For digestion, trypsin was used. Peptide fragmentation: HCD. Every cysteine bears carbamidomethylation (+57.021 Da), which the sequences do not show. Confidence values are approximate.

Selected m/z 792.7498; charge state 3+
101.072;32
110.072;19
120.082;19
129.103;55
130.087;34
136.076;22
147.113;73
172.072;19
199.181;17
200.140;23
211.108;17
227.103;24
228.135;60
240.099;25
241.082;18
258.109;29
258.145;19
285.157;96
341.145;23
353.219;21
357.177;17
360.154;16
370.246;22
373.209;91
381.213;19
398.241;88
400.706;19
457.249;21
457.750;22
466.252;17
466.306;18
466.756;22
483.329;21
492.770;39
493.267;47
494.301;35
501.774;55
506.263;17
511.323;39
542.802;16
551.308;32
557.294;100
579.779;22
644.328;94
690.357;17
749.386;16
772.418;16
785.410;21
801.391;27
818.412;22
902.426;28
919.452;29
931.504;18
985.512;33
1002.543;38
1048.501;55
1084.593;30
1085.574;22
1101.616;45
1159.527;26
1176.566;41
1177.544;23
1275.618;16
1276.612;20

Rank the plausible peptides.
QVIHPN(deam)QIAVVQEQFSPSPEK (confidence 85%); or QVIHPNQ(deam)IAVVQEQFSPSPEK (confidence 10%)

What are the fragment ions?
101.072: a1; 110.072: imm(H); 120.082: imm(F); 129.103: y1-H2O; 130.087: y1-NH3; 147.113: y1; 200.140: a2; 211.108: b2-NH3; 227.103: int. PE; 228.135: b2; 240.099: int. QE-H2O; 258.109: int. QE; 258.145: y2-H2O; 341.145: int. PN(deam)Q; 357.177: int. N(deam)QI; 373.209: y3; 398.241: int. AVVQ; 400.706: b7-H2O^2; 457.249: b8-H2O^2; 457.750: b8-H2O^2 M+1; 466.252: b8^2; 492.770: b9-H2O^2; 493.267: b9-NH3^2; 501.774: b9^2; 542.802: b10-NH3^2; 551.308: b10^2; 557.294: y5; 579.779: y10-H2O^2; 644.328: y6; 690.357: b6; 801.391: b7-NH3; 818.412: b7; 902.426: y8-NH3; 919.452: y8; 931.504: b8; 985.512: b9-NH3; 1002.543: b9; 1048.501: y9; 1084.593: b10-NH3; 1101.616: b10; 1159.527: y10-NH3; 1176.566: y10; 1275.618: y11; 1276.612: y11 M+1

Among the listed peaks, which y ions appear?
y1, y3, y5, y6, y8, y9, y10 and y11.

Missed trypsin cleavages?
The peptide contains none.

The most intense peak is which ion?
It is y5 at m/z 557.294: the last 5 residues (PSPEK), charge 1+.